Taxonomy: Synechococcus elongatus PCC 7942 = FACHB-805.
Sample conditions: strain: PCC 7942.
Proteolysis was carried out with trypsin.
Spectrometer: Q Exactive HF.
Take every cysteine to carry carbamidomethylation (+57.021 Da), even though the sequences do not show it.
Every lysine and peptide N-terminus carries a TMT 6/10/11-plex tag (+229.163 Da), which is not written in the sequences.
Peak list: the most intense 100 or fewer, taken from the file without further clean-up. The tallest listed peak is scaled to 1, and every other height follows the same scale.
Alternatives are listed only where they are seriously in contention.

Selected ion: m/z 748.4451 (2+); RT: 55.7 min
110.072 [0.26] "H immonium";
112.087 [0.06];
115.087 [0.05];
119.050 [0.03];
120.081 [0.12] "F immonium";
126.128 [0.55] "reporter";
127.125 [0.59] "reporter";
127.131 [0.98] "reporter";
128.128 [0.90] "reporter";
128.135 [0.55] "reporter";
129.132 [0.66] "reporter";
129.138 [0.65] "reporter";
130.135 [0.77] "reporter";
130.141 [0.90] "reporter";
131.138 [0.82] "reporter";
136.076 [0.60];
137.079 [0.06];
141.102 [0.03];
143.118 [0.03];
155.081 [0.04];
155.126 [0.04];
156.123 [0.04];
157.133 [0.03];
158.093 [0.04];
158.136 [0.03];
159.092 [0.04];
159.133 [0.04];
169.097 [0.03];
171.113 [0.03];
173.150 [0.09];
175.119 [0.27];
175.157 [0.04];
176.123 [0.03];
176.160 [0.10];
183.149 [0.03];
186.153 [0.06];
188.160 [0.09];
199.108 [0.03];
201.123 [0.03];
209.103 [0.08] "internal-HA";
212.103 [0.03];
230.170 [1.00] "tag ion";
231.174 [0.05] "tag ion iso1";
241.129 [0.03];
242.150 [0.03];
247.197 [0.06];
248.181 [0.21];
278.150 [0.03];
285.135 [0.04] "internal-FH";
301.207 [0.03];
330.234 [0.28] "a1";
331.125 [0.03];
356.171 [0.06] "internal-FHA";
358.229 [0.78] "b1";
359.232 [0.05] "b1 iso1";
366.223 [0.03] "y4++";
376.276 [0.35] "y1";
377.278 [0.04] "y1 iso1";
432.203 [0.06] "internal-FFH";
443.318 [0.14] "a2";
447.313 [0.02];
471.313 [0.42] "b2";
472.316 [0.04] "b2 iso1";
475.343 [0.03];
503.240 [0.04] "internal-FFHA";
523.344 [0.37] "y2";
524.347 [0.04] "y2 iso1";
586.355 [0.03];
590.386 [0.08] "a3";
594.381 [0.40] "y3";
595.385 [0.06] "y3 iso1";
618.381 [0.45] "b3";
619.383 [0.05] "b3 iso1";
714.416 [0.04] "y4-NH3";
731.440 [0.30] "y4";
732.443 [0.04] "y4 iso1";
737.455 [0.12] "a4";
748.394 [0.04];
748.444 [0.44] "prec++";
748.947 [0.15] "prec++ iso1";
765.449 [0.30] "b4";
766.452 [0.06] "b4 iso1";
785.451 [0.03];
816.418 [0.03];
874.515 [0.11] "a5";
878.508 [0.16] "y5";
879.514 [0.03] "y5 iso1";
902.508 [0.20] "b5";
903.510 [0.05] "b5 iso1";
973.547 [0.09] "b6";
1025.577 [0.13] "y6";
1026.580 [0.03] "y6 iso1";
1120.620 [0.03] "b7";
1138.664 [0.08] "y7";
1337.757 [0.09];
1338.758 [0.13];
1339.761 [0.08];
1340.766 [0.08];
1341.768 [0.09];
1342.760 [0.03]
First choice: QIFFHAFK - 0.99
Chemical formula: C69[13C]8H112N14[15N]2O14
Calculated mass: 1494.8753 Da
Mass error: +0.2 ppm
Share of listed intensity explained: 83%
Bonds covered: 7 of 7
Measured neutral mass: 1494.876 Da
Order taken from the database: none